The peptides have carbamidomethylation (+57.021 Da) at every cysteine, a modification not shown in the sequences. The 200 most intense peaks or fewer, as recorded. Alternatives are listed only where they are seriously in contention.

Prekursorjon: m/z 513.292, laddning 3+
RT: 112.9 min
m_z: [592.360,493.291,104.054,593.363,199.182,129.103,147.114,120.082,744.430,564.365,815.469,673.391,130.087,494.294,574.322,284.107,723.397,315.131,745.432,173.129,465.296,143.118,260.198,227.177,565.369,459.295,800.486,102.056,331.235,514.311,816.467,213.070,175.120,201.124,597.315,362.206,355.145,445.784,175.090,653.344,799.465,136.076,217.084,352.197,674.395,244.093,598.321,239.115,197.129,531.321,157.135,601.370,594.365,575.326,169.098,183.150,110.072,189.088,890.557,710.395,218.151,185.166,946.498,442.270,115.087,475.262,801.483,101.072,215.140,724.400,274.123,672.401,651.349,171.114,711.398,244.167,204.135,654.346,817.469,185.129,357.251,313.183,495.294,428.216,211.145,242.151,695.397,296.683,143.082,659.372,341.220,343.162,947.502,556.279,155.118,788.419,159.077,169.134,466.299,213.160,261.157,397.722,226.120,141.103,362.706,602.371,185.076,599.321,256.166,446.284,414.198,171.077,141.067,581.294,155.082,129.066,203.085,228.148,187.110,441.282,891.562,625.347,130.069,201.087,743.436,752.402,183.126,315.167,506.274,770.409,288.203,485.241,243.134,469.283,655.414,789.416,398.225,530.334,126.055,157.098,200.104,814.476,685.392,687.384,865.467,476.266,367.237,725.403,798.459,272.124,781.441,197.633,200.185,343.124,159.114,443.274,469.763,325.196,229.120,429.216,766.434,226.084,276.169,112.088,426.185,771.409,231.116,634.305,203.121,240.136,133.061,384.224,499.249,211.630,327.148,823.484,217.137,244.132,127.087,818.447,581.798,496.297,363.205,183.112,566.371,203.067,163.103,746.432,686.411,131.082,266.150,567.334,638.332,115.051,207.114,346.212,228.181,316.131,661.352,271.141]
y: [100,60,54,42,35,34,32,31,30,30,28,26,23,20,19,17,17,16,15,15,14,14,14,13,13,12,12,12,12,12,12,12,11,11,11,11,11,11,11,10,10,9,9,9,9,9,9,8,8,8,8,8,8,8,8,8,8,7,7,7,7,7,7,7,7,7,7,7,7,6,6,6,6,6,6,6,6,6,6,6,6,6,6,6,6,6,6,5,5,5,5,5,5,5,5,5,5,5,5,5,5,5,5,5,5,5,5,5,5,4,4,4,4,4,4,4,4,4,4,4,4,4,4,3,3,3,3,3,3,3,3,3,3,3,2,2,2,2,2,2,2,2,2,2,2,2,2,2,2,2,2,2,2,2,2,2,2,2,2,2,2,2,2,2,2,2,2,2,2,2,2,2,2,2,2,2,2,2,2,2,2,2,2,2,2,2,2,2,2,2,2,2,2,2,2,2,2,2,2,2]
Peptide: RAPPAVMAAVDQALK
Conf.: confident, 99%
Mods: none
Formula: C67H116N20O19S
Calculated mass: 1536.8446 Da
Intensity explained: 56%
Protein: Peroxisomal 2,4-dienoyl-CoA reductase [(3E)-enoyl-CoA-producing] (DECR2, Q9NUI1)
Taxon: Homo sapiens
Peak labels:
  147.114 y1 +K
  260.198 y2 +L
  331.235 y3 +A
  459.295 y4 +Q
  574.322 y5 +D
  673.391 y6 +V
  744.430 y7 +A
  815.469 y8 +A
  228.148 b2 +RA
  325.196 b3 +P
  163.103 b3²⁺
  211.630 b4²⁺ +P
  493.291 b5 +A
  592.360 b6 +V
  296.683 b6²⁺
  723.397 b7 +M
  362.206 b7²⁺
  397.722 b8²⁺ +A
  865.467 b9 +A
  129.103 y1-H2O
  130.087 y1-NH3
  441.282 y4-H2O
  442.270 y4-NH3
  465.296 a5
  564.365 a6
  115.087 int(AA-CO)
  141.103 int(AP-CO)
  143.082 int(AA)
  143.118 int(AV-CO)
  157.135 int(AL-CO)
  169.098 int(AP)
  171.114 int(AV)
  175.090 int(MA-CO)
  185.129 int(AL)
  200.104 int(QA)
  203.085 int(MA)
  203.121 int(VM-CO)
  231.116 int(VM)
  242.151 int(AAV)
  244.093 int(DQ)
  266.150 int(APP)
  274.123 int(MAA)
  315.131 int(DQA)
  343.162 int(VDQ)
  414.198 int(AVDQ)
  428.216 int(DQAL)
  101.072 imm Q
  104.054 imm M
  112.088 imm R-NH3
  362.706 b7²⁺ M+1
  363.205 b7²⁺ M+2
  398.225 b8²⁺ M+1
  429.216 int(DQAL) M+1
  443.274 y4-NH3 M+1
  466.299 a5 M+1
  494.294 b5 M+1
  495.294 b5 M+2
  496.297 b5 M+3
  565.369 a6 M+1
  566.371 a6 M+2
  575.326 y5 M+1
  593.363 b6 M+1
  594.365 b6 M+2
  674.395 y6 M+1
  724.400 b7 M+1
  725.403 b7 M+2
  745.432 y7 M+1
  746.432 y7 M+2
  816.467 y8 M+1
  817.469 y8 M+2

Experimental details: The sample was prepared from Homo sapiens. Experimental condition: method: Q Exactive, LC-MS/MS. Fragmentation = HCD.